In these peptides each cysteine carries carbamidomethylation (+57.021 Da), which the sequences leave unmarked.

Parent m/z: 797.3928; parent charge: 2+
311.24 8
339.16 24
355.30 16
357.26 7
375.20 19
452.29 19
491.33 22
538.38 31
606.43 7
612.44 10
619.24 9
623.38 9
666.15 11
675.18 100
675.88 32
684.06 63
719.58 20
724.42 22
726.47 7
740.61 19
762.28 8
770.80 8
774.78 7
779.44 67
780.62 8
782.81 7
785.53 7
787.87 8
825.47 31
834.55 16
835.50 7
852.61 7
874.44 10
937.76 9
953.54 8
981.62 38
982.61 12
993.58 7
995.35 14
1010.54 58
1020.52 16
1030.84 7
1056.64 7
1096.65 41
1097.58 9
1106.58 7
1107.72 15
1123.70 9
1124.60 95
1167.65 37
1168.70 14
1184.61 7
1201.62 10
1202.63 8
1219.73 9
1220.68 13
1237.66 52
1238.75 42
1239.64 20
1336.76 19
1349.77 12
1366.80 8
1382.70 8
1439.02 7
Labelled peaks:
- 339.16: b3-H2O+
- 375.20: y3+
- 452.29: b4-H2O+
- 538.38: y4+
- 623.38: b6-H2O+
- 724.42: y5+
- 825.47: y6+
- 852.61: b8-H2O+
- 953.54: y7+
- 993.58: y8-NH3+
- 1010.54: y8+
- 1056.64: b9+
- 1106.58: y9-H2O+
- 1124.60: y9+
- 1201.62: b10-H2O+
- 1219.73: b10+
- 1220.68: y10-NH3+
- 1237.66: y10+
- 1238.75: y10+ M+1
- 1336.76: y11+
- 1382.70: b11+
Best candidate: EQVINGQTWYYGK[Label:13C(6)15N(2)]
Conf.: 99%
Other contenders: none in contention
Mods: a heavy SILAC label on K13 | Chemical formula: C67[13C]6H104N16[15N]2O22 | Intensity explained: 39% | Bond coverage: 10 of 12 | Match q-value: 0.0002 | Residues the ladder does not order: E1-Q2, G12-K13

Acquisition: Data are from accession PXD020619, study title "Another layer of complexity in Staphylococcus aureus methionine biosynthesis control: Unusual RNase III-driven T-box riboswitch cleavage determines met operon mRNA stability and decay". Taxon: Staphylococcus aureus subsp. aureus str. Newman. The proteins underwent trypsin digestion. The data were collected using CID fragmentation. Fragment tolerance: 0.5 m/z.